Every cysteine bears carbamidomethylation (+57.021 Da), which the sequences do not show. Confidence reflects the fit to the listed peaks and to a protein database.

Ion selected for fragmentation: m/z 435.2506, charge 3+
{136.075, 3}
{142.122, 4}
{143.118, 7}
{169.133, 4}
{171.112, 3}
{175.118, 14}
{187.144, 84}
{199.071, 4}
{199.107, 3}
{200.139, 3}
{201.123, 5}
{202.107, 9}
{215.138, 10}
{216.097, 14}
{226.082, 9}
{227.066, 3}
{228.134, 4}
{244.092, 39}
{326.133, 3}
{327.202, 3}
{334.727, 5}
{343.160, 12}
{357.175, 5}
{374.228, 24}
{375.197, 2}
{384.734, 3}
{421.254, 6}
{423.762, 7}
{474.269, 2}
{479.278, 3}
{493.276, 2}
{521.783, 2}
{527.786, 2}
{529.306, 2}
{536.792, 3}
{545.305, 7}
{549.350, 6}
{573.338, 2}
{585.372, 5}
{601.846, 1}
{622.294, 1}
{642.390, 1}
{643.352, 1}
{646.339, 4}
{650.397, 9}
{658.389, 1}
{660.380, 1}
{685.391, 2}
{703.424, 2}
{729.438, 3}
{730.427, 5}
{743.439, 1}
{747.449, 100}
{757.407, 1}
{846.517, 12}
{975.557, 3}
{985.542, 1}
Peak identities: 175.12 [y1] | 421.25 [y3] | 549.35 [y4] | 650.40 [y5] | 747.45 [y6] | 374.23 [y6++] | 846.52 [y7] | 423.76 [y7++] | 975.56 [y8] | 545.31 [y9++] | 601.85 [y10++] | 215.14 [b2] | 729.44 [y6-H2O] | 730.43 [y6-NH3] | 479.28 [y8-H2O++] | 536.79 [y9-NH3++] | 187.14 [a2] | 171.11 [internal-PT-CO] | 199.11 [internal-PT] | 200.14 [internal-LN-CO] | 216.10 [internal-NE-CO] | 226.08 [internal-NE-H2O] | 228.13 [internal-LN] | 244.09 [internal-NE] | 327.20 [internal-PTK] | 343.16 [internal-NEV] | 357.18 [internal-LNE] | 474.27 [internal-PTKF] | 573.34 [internal-PTKFV]
Ranked matches: {"TLNEVPTKFVR": "secure, 99%"}
Mods: none
Chemical formula: C59H98N16O17
Theoretical neutral mass: 1302.7296 Da
Mass error: +0.3 ppm
Share of listed intensity explained: 83%
Bonds covered: 9 of 10
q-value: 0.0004
Residues whose order the peaks leave open: F9-V10

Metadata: The proteins had been digested by trypsin. Run on Q Exactive.